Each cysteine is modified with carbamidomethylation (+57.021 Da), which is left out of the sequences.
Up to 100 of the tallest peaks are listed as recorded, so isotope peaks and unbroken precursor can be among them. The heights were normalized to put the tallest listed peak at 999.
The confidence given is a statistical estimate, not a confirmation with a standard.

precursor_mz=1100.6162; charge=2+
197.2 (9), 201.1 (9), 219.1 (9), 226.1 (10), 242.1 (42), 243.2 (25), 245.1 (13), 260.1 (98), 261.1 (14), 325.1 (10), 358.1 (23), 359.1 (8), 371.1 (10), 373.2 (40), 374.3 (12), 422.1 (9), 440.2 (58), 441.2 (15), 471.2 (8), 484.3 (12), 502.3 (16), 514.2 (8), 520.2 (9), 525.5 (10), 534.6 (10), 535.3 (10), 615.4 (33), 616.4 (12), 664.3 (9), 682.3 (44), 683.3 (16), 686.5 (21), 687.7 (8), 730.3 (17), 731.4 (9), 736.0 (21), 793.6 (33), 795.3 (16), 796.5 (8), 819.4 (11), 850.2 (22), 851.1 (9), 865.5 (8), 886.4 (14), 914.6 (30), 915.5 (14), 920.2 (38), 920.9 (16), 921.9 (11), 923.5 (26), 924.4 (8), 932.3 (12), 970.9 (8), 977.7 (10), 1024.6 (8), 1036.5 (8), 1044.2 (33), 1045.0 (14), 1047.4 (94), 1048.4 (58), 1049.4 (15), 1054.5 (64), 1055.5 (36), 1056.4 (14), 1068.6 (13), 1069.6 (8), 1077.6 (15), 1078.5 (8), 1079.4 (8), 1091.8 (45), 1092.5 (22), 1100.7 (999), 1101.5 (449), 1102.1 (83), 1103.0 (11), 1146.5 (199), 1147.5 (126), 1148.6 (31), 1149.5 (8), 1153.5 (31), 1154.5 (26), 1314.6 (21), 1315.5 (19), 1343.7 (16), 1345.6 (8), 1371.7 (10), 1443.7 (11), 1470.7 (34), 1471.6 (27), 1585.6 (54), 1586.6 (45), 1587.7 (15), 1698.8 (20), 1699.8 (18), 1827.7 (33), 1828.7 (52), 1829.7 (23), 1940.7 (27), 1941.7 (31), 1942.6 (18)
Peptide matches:
1) FVDSLTRLDVPAGVDIEIKL	99%
Monoisotopic mass: 2199.2151 Da | Error: +1.3 ppm | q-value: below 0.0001 | From protein: Small ribosomal subunit protein uS10 (rpsJ, D6GQ73) | Location: 84-103 | Taxon: Filifactor alocis | Measured neutral mass: 2199.218 Da
Annotation: 260.1 (y2+); 373.2 (y3+); 502.3 (y4+); 615.4 (y5+); 730.3 (y6+); 886.4 (y8+); 1054.5 (y10+); 1153.5 (y11+); 920.2 (y17++); 977.7 (y18++); 819.4 (b7+); 932.3 (b8+); 1047.4 (b9+); 1146.5 (b10+); 1314.6 (b12+); 1371.7 (b13+); 686.5 (b13++); 1470.7 (b14+); 736.0 (b14++); 1585.6 (b15+); 793.6 (b15++); 1698.8 (b16+); 1827.7 (b17+); 914.6 (b17++); 970.9 (b18++); 242.1 (y2-H2O+); 484.3 (y4-H2O+); 1036.5 (y10-H2O+); 682.3 (y13-H2O++); 219.1 (a2+); 1343.7 (a13+); 1091.8 (precursor-H2O++); 374.3 (y3+ isotope); 616.4 (y5+ isotope); 731.4 (y6+ isotope); 1048.4 (b9+ isotope); 1055.5 (y10+ isotope); 1147.5 (b10+ isotope); 1154.5 (y11+ isotope); 1315.5 (b12+ isotope); 1471.6 (b14+ isotope); 1586.6 (b15+ isotope); 1699.8 (b16+ isotope)

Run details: The sample material stems from Filifactor alocis. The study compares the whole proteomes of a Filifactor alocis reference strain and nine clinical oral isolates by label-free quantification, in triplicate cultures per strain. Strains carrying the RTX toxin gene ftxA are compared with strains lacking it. Experimental condition: material: cells; medium: fastidious anaerobe agar; time: 3 days; extract: tryptic digest (PreOmics iST). Protease: trypsin. MS2 spectra: HCD, acquired on Orbitrap Fusion. Fragment tolerance: 0.5 m/z.